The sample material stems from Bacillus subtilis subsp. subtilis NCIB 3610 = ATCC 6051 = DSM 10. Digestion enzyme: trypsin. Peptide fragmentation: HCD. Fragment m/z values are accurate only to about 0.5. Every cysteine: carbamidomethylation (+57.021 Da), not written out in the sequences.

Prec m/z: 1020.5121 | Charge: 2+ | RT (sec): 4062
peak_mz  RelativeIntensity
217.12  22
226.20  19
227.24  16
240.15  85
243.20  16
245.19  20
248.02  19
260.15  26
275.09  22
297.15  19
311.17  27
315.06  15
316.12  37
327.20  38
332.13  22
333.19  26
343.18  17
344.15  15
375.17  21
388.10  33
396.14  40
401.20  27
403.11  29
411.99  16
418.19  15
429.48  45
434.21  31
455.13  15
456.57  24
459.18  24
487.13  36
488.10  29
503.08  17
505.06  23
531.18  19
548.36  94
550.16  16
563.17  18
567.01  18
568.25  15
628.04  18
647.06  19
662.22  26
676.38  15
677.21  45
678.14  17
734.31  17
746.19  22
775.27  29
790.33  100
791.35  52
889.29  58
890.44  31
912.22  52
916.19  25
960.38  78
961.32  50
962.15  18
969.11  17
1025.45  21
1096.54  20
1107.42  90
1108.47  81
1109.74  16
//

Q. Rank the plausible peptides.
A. GTVCSPFALFAVLENTGEK (high, 99%)

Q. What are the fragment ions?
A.
b3-H2O+ 240.15
y3-H2O+ 315.06
y3+ 333.19
b4+ 418.19
y4+ 434.21
b5-H2O+ 487.13
b5+ 505.06
y5-NH3+ 531.18
y5+ 548.36
y6+ 677.21
y6+ M+1 678.14
y7+ 790.33
y7+ M+1 791.35
y8+ 889.29
y8+ M+1 890.44
y9+ 960.38
y9+ M+1 961.32
y10+ 1107.42

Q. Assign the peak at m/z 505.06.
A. Peak at m/z 505.06, assigned b5+: the first 5 residues (GTVCS), charge 1+.

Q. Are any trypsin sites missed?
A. No, none.

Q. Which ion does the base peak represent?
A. The peak at m/z 790.33 is the ion y7+, which here means the last 7 residues (LENTGEK), charge 1+.